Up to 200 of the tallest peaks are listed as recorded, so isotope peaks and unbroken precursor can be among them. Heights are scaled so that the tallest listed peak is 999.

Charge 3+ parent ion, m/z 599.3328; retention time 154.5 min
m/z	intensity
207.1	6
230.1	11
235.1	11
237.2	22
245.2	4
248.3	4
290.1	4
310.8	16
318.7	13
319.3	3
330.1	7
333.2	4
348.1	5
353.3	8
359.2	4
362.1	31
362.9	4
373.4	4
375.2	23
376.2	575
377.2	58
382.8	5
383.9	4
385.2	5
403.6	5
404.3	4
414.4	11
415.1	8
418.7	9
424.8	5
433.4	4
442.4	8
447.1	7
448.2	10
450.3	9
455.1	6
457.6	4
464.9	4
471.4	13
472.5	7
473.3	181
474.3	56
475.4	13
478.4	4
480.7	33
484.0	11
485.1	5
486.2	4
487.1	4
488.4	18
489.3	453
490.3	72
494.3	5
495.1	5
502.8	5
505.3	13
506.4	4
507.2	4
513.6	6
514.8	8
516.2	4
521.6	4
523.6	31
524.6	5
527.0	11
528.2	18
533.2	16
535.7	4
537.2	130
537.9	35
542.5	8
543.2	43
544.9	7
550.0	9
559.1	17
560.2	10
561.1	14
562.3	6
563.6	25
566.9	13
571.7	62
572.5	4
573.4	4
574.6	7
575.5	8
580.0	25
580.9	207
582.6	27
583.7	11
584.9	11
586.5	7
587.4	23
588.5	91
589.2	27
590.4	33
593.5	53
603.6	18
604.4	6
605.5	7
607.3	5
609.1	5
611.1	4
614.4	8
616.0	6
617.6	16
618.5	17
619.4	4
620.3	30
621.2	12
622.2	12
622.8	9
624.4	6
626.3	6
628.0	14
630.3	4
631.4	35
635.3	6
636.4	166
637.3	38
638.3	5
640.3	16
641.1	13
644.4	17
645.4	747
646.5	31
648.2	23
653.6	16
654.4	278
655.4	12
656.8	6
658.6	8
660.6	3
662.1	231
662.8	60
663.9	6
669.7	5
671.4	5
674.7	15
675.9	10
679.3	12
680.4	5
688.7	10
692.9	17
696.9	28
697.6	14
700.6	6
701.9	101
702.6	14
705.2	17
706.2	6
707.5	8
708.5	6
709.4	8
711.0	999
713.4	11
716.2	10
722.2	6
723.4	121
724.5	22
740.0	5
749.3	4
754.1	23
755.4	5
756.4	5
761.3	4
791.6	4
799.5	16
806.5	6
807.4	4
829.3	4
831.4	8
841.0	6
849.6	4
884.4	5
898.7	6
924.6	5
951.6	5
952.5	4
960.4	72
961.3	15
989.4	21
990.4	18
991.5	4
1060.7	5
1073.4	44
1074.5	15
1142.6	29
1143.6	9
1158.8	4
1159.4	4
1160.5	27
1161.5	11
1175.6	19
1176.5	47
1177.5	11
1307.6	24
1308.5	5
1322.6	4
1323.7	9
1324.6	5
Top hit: [TMT6plex]-DQM[Oxidation]EAVRTMLK[TMT6plex] [good]; alternatively [TMT6plex]-DQMEAVRTM[Oxidation]LK[TMT6plex] [speculative]
Modifications: a TMT 6/10/11-plex tag on the N-terminus, oxidation on M3 and a TMT 6/10/11-plex tag on K11; Formula: C70[13C]8H136N18[15N]2O23S2; Theoretical neutral mass: 1794.9738 Da; Mass error: +1.6 ppm; Matched intensity: 58%; Bond coverage: 4 of 10; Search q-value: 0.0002
Annotated peaks (first sequence): y1 = 376.2; y2 = 489.3; y9++ = 662.1; b2 = 473.3; b8 = 1176.5; b9 = 1307.6; b9++ = 654.4; b10++ = 711.0; b9-H2O++ = 645.4; b10-H2O++ = 701.9; b8++ or y8++ = 588.5; y1 13C = 377.2; b2 13C = 474.3; y2 13C = 490.3; b8 13C = 1177.5; b9 13C = 1308.5

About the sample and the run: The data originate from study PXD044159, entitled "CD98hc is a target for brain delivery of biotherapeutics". The sample analysed here came from Homo sapiens. The protease used was trypsin. Mass spectrometer Orbitrap Fusion, fragmentation CID. Fragments were measured at unit resolution, so match them within 0.5 m/z.